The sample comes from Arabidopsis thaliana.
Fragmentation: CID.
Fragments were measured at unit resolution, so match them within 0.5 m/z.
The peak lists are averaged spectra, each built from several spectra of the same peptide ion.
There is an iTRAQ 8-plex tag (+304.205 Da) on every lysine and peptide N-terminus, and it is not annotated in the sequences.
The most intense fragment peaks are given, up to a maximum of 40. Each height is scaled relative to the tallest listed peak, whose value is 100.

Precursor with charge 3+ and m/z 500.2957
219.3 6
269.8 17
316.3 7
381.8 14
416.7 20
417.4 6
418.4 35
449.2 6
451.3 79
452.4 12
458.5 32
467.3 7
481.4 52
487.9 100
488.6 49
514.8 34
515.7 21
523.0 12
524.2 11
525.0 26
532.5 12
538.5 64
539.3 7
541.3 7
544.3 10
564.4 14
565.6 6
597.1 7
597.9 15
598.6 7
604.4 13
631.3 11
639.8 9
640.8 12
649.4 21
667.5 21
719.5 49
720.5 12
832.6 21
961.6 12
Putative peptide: IWDLESK
Conf.: 0.99
Alternatives: none
Molecular formula: C55[13C]14H111N15[15N]2O19
Calculated monoisotopic mass: 1497.8653 Da
Share of listed intensity explained: 56%
Stretches of unproven order: none
Matched peaks: 451.3 y1, 538.5 y2, 269.8 y2^2+, 667.5 y3, 541.3 y6^2+, 418.4 b1, 604.4 b2, 719.5 b3, 832.6 b4, 416.7 b4^2+, 961.6 b5, 481.4 b5^2+, 525.0 b6^2+, 649.4 y3-H2O, 381.8 y4-H2O^2+, 532.5 y6-H2O^2+, 452.4 y1 M+1, 539.3 y2 M+1, 720.5 b3 M+1